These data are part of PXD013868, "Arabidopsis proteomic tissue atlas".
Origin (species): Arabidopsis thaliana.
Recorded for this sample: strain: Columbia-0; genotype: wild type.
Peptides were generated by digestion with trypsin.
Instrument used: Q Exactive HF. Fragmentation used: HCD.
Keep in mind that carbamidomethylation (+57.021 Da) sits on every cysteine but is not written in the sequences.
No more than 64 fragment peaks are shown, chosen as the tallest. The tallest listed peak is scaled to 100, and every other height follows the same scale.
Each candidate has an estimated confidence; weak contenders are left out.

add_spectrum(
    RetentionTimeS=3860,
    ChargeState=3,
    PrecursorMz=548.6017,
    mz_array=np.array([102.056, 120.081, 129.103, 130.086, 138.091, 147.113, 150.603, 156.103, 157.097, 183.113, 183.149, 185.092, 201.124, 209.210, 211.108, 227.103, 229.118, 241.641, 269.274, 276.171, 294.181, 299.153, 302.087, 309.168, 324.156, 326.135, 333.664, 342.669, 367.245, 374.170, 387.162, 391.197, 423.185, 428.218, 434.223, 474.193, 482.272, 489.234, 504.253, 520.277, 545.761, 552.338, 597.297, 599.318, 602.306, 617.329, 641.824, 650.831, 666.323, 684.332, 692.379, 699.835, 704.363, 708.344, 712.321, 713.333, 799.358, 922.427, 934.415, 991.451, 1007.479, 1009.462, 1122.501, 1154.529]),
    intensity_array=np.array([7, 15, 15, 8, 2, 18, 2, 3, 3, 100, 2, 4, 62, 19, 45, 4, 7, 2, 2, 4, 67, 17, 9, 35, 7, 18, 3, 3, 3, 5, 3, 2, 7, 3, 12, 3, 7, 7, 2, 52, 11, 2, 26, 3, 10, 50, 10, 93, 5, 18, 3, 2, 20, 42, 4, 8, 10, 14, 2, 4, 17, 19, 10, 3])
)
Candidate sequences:
  EVDPLRDDSPPEFK [almost certain]
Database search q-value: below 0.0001 | Measured neutral mass: 1642.783 Da
Assigned peaks:
- 102.056: a1
- 120.081: Imm-F
- 129.103: y1-H2O
- 130.086: y1-NH3
- 147.113: y1
- 157.097: int(SP-CO)
- 185.092: int(SP)
- 201.124: a2
- 211.108: b2-H2O
- 227.103: int(PE)
- 229.118: b2
- 276.171: y2-H2O
- 294.181: y2
- 309.168: y5 2+
- 324.156: int(PPE)
- 326.135: b3-H2O
- 367.245: int(PLR)
- 374.170: int(PEF)
- 387.162: int(RDD)
- 423.185: b4-H2O
- 434.223: y11 3+
- 474.193: int(RDDS)
- 482.272: int(DPLR)
- 520.277: y4
- 545.761: y9 2+
- 597.297: int(PLRDD)
- 599.318: y5-H2O
- 602.306: y10 2+
- 617.329: y5
- 641.824: y11-H2O 2+
- 650.831: y11 2+
- 684.332: int(PLRDDS)
- 692.379: b6-H2O
- 699.835: y12-NH3 2+
- 704.363: y6
- 708.344: y12 2+
- 922.427: b8-H2O
- 934.415: y8
- 1009.462: b9-H2O